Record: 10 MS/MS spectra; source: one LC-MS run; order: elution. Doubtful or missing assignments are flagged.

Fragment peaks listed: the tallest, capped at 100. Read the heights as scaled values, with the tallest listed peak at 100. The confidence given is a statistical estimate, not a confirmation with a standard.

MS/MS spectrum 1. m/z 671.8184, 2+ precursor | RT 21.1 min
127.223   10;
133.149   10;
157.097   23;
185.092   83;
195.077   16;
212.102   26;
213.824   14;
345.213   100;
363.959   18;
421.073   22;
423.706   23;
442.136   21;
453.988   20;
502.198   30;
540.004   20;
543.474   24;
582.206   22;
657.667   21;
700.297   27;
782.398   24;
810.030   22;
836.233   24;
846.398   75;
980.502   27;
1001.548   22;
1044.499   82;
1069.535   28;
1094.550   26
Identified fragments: 345.213 y3 +PTK, 846.398 y8, 423.706 y8++, 1044.499 y10 +PT, 185.092 b2 +SP, 782.398 y8-CH4SO, 980.502 y10-CH4SO, 1094.550 y11-CH4SO, 157.097 a2, 212.102 internal PN, 502.198 internal PM(ox)AAD
Interpretation: SPNPTPM(ox)AADPTK
Confidence: 90%
Calculated mass: 1341.6235 Da | Precursor mass error: -0.9 ppm | Bond coverage: 4 of 12 | Measured neutral mass: 1341.622 Da | Stretches of unproven order: S1-P2, P4-T5, P6-D10, P11-K13

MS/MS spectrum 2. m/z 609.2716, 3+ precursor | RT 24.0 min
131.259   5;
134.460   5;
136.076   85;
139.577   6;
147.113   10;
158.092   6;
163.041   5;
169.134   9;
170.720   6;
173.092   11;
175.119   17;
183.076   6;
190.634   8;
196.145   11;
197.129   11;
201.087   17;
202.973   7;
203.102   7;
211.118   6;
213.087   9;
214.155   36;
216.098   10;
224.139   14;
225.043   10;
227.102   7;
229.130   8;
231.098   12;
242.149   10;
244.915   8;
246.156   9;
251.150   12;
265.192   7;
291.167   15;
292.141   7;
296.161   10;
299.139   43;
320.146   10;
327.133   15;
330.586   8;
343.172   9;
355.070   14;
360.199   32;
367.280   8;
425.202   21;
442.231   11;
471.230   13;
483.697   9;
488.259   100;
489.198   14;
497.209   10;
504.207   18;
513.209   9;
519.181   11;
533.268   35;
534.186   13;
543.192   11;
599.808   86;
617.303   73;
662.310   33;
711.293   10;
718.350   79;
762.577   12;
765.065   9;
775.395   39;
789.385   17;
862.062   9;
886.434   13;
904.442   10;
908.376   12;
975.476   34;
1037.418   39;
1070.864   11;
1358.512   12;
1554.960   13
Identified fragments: 175.119 y1 +R, 246.156 y2 +A, 360.199 y3 +N, 488.259 y4 +Q, 617.303 y5 +E, 718.350 y6 +T, 789.385 y7 +A, 327.133 b2 +YY, 908.376 b7, 1037.418 b8 +E, 158.092 y1-NH3, 229.130 y2-NH3, 343.172 y3-NH3, 471.230 y4-NH3, 299.139 a2, 173.092 internal AT, 183.076 internal EA-H2O, 201.087 internal EA, 203.102 internal TE-CO, 213.087 internal TE-H2O, 231.098 internal TE, 251.150 internal IH, 136.076 Imm-Y
Interpretation: YYIHSDEEATEQNAR
Confidence: 99%
Calculated mass: 1824.7915 Da | Precursor mass error: +0.8 ppm | Bond coverage: 9 of 14 | Measured neutral mass: 1824.793 Da | Stretches of unproven order: I3-E7
Likely co-fragmented peptide: QIAELENQSGK (2+), giving 147.113 y1, 242.149 b2, 291.167 y3, 442.231 b4, 533.268 y5, 662.310 y6, 775.395 y7, 904.442 y8, 975.476 y9

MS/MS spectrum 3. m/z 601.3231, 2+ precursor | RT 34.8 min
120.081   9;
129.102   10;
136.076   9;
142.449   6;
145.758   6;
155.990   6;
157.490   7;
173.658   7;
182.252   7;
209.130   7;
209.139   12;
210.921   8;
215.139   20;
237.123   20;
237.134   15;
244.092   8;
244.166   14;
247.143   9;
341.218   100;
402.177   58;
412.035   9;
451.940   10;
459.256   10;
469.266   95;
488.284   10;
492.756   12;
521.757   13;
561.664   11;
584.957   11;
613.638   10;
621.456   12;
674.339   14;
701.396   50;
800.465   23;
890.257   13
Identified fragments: 244.166 y2 +PK, 341.218 y3 +P, 701.396 y6 +VFN, 800.465 y7 +V, 469.266 y8++ +H, 402.177 b3 +TYH, 129.102 y1-H2O, 237.123 a2, 209.139 internal HV-CO, 237.134 internal HV, 247.143 internal VF, 120.081 Imm-F, 136.076 Imm-Y
Interpretation: TYHVVFNPPK
Confidence: 99%
Calculated mass: 1200.6291 Da | Precursor mass error: +2.1 ppm | Bond coverage: 5 of 9 | Measured neutral mass: 1200.632 Da | Stretches of unproven order: T1-Y2, V5-N7, P9-K10

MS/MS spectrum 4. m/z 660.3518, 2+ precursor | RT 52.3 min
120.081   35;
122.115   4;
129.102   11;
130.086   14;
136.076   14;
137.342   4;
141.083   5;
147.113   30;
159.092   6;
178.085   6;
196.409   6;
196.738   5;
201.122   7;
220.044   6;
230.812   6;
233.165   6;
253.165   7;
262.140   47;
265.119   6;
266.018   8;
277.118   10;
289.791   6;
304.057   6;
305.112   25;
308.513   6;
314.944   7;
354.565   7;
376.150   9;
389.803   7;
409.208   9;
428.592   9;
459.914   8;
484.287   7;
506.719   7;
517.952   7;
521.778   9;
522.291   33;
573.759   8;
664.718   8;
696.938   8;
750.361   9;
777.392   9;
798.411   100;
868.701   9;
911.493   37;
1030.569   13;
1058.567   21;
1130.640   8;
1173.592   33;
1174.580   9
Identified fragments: 147.113 y1 +K, 262.140 y2 +D, 409.208 y3 +F, 522.291 y4 +L, 484.287 b4, 798.411 b8, 911.493 b9 +L, 1058.567 b10 +F, 1173.592 b11 +D, 129.102 y1-H2O, 130.086 y1-NH3, 253.165 b2-NH3, 1030.569 a10, 120.081 Imm-F
Interpretation: LRVDAAGDLFDK
Confidence: 90%
Calculated mass: 1318.6881 Da | Precursor mass error: +0.7 ppm | Bond coverage: 5 of 11 | Measured neutral mass: 1318.689 Da | Stretches of unproven order: L1-D4, A5-D8

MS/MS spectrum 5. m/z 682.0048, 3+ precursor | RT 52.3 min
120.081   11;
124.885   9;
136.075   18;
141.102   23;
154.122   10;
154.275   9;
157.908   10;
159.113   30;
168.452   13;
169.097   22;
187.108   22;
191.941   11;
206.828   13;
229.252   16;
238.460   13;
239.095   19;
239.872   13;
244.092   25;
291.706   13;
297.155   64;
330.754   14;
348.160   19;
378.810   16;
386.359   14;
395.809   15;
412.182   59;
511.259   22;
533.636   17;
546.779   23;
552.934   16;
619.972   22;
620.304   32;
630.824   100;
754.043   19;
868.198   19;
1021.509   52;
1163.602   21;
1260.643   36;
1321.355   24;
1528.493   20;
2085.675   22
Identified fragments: 1021.509 y8, 511.259 y8++, 546.779 y9++ +A, 1163.602 y10 +A, 1260.643 y11 +P, 630.824 y11++, 619.972 y16+++, 187.108 b2 +SV, 169.097 b2-H2O, 159.113 a2, 297.155 internal PAQ, 412.182 internal PAQD, 136.075 Imm-Y, 620.304 y16+++ isotope
Interpretation: SVPAQDWPAAPVYRPM(ox)DK
Confidence: 90%
Calculated mass: 2042.9884 Da | Precursor mass error: +2.0 ppm | Bond coverage: 5 of 17 | Measured neutral mass: 2042.993 Da | Stretches of unproven order: S1-V2, P3-W7, P11-K18

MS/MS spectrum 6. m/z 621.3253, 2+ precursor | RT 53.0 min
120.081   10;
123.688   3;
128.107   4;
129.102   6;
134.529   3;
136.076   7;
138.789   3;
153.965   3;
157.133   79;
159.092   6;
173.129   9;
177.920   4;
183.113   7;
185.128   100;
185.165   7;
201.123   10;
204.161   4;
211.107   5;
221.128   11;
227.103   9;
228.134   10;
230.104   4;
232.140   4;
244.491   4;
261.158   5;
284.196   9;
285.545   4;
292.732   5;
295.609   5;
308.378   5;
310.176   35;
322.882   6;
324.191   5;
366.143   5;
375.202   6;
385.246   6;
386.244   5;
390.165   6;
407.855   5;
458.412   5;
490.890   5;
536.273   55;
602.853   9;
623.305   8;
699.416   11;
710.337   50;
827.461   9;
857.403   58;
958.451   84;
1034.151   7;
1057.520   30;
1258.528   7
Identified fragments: 310.176 y2 +YK, 536.273 y4 +PE, 623.305 y5 +S, 710.337 y6 +S, 857.403 y7 +F, 958.451 y8 +T, 1057.520 y9 +V, 185.128 b2 +AL, 284.196 b3 +V, 385.246 b4 +T, 129.102 y1-H2O, 157.133 a2, 173.129 internal VT-CO, 183.113 internal VT-H2O, 201.123 internal VT, 227.103 internal PE, 390.165 internal PEY, 120.081 Imm-F, 136.076 Imm-Y
Interpretation: ALVTFSSPEYK
Confidence: 99%
Calculated mass: 1240.6340 Da | Precursor mass error: +1.7 ppm | Bond coverage: 7 of 10 | Measured neutral mass: 1240.636 Da | Stretches of unproven order: A1-L2, P8-E9, Y10-K11

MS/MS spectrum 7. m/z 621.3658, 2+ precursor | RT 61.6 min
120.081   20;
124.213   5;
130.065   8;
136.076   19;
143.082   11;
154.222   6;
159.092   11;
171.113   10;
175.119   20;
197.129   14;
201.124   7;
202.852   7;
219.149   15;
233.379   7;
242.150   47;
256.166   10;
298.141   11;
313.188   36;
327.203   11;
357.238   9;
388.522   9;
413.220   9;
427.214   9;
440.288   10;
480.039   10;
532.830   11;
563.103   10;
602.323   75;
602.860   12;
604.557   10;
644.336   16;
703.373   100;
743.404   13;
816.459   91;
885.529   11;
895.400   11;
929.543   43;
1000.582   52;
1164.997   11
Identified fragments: 175.119 y1 +R, 602.323 y5, 703.373 y6 +T, 816.459 y7 +L, 929.543 y8 +L, 1000.582 y9 +A, 143.082 b2 +AA, 242.150 b3 +V, 313.188 b4 +A, 171.113 internal AV
Interpretation: AAVALLTGELQR
Confidence: 99%
Calculated mass: 1240.7139 Da | Precursor mass error: +2.5 ppm | Bond coverage: 7 of 11 | Measured neutral mass: 1240.717 Da | Stretches of unproven order: G8-Q11

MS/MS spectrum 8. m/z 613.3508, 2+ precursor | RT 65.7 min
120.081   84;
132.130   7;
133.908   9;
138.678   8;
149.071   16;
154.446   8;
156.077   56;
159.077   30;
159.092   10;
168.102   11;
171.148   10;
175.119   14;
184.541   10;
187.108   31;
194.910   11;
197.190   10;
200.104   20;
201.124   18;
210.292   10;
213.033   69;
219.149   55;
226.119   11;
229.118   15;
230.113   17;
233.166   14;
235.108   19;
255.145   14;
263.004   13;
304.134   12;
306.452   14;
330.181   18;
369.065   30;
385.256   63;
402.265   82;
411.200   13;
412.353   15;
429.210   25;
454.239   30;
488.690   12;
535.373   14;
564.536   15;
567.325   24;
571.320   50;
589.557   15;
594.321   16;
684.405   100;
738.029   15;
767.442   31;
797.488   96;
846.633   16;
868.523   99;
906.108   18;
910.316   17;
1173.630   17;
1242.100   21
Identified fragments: 175.119 y1 +R, 385.256 y3 +LP, 571.320 y5 +AD, 684.405 y6 +L, 797.488 y7 +I, 868.523 y8 +A, 159.077 b2 +TG, 230.113 b3 +A, 429.210 b5 +QA, 255.145 y2-NH3, 411.200 b5-H2O
Interpretation: TGAQAILADLPR
Confidence: 99%
Calculated mass: 1224.6826 Da | Precursor mass error: +3.6 ppm | Bond coverage: 8 of 11 | Measured neutral mass: 1224.687 Da | Stretches of unproven order: T1-G2, A8-D9, L10-P11

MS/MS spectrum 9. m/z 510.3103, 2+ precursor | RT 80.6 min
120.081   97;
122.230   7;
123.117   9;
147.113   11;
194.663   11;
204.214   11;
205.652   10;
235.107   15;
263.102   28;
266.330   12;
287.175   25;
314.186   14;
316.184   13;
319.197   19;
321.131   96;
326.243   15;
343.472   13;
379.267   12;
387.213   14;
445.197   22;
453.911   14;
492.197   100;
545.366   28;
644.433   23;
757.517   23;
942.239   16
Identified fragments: 147.113 y1 +K, 319.197 y3 +AT, 545.366 y5 +LL, 644.433 y6 +V, 757.517 y7 +L, 263.102 b2 +FD, 235.107 a2, 326.243 internal LVL, 120.081 Imm-F
Interpretation: FDLVLLATK
Confidence: 99%
Calculated mass: 1018.6063 Da | Precursor mass error: -0.2 ppm | Bond coverage: 5 of 8 | Measured neutral mass: 1018.606 Da | Stretches of unproven order: F1-D2, A7-T8

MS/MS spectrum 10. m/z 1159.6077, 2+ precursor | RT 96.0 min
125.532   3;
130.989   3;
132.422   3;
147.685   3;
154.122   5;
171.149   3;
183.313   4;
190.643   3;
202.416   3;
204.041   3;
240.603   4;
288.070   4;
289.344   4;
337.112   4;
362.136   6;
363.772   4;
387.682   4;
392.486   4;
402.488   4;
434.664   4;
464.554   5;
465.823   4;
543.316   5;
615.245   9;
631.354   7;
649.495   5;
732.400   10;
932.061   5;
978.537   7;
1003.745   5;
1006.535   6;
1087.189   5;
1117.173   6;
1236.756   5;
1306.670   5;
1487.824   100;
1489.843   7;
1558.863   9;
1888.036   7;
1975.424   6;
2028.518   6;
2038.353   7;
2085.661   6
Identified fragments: 631.354 y6, 732.400 y7 +T, 978.537 y9 +FV, 1487.824 y14, 1558.863 y15 +A, 171.149 a2, 362.136 internal TME
Interpretation: VVTMEEAAPLADIFVTATGNLR
Confidence: 60%
Measured neutral mass: 2317.201 Da

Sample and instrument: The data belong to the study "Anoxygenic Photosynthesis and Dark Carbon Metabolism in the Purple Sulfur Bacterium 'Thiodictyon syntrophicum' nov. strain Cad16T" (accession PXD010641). Species of origin: Candidatus Thiodictyon syntrophicum str. Cad16. Purple sulfur bacterium str. Cad16T cultures were incubated in dialysis bags in the Lake Cadagno chemocline for three months. Samples were taken during day (light) and night (dark) to compare the proteome by label-free quantitative proteomics. Recorded for this sample: strain: Cad16T; genome: GCA_002813775.1; material: cells from in situ dialysis bag culture; medium: autotrophic Pfennig's medium II; setting: Lake Cadagno chemocline, in situ. Peptides were produced with trypsin as the protease. The instrument was Q Exactive, and the fragmentation method was HCD.